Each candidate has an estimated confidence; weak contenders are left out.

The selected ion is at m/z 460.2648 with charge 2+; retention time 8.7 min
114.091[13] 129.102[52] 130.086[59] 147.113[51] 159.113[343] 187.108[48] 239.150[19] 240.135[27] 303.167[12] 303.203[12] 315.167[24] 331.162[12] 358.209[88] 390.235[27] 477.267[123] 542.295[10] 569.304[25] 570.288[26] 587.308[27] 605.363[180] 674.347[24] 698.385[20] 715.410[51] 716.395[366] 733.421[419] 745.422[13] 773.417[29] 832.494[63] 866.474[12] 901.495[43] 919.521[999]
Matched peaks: 147.113 = y1 +K; 303.203 = y3 +GV; 390.235 = y4 +S; 477.267 = y5 +S; 605.363 = y6 +K; 733.421 = y7 +Q; 832.494 = y8 +V; 187.108 = b2 +SV; 315.167 = b3 +Q; 674.347 = b7; 773.417 = b8 +V; 129.102 = y1-H2O; 130.086 = y1-NH3; 715.410 = y7-H2O; 716.395 = y7-NH3; 358.209 = y7-H2O(2+); 159.113 = a2; 745.422 = a8; 919.521 = prec; 303.167 = internal KSS; 331.162 = internal SSGV
Leading candidate: SVQKSSGVK (confident, 99%)
PTMs: none
Elemental formula: C38H70N12O14
Monoisotopic mass: 918.5134 Da
Cleavages seen: 8 of 8
From protein: Caldesmon (CALD1, Q05682)
Taxon: Homo sapiens
Observed mass: 918.515 Da
Residues the ladder does not order: none

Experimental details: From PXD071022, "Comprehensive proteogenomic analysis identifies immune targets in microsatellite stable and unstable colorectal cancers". The sample comes from Homo sapiens. Sample conditions: material: primary tumor tissue (colon); clinical group: gastrointestinal stromal tumor; extract: HLA class I peptides (W6/32 immunoprecipitation). The peptides under study were measured in the absence of a protease digestion step. Instrument for these spectra: Orbitrap Ascend.